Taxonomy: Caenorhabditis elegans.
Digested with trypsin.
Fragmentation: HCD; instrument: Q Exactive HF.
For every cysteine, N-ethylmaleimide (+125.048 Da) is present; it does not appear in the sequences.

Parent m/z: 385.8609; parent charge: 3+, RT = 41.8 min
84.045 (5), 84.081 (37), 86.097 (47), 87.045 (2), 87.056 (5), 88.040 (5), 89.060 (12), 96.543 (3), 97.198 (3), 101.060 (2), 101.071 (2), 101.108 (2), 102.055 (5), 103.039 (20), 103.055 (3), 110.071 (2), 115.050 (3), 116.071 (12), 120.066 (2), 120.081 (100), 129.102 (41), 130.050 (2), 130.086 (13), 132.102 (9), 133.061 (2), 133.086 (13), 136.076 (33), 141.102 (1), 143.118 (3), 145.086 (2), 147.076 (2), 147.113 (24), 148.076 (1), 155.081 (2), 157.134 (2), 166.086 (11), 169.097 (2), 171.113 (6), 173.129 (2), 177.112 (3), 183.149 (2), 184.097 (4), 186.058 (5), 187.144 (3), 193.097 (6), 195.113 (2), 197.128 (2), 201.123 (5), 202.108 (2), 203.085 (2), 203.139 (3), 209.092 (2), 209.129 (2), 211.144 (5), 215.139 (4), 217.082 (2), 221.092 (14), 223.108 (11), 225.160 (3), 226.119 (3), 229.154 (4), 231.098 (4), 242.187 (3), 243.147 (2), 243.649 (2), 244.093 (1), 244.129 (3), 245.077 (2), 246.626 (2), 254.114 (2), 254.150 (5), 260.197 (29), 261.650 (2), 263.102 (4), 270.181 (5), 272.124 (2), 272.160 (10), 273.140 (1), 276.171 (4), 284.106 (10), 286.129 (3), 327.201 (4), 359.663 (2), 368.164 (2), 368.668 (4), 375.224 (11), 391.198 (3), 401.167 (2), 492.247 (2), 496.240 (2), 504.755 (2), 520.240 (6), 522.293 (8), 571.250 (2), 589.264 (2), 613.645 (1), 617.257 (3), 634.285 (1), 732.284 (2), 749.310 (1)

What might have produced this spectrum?
FKDENFDLK (prob. 0.99)

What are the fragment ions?
120.081 imm F; 86.097 imm L/I; 129.102 y1-H2O; 84.081 imm K-NH3; 260.197 y2; 147.113 y1; 130.086 y1-NH3; 375.224 y3; 522.293 y4; 520.240 b4; 102.055 imm E; 84.045 imm E-H2O; 87.056 imm N; 88.040 imm D; 276.171 b2; 242.187 y2-H2O; 391.198 b3; 617.257 b5-NH3; 492.247 a4; 504.755 y8²⁺; 496.240 y8-NH3²⁺; 261.650 y4²⁺; 101.108 imm K; 634.285 b5

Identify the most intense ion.
m/z 120.081 is assigned as imm F, that is, the immonium ion of phenylalanine.

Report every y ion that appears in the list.
y1, y2, y3, y4 and y8.

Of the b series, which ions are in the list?
b2, b3, b4 and b5.

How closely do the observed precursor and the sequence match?
Theoretical m/z = 385.8609, thus error = +0.1 ppm.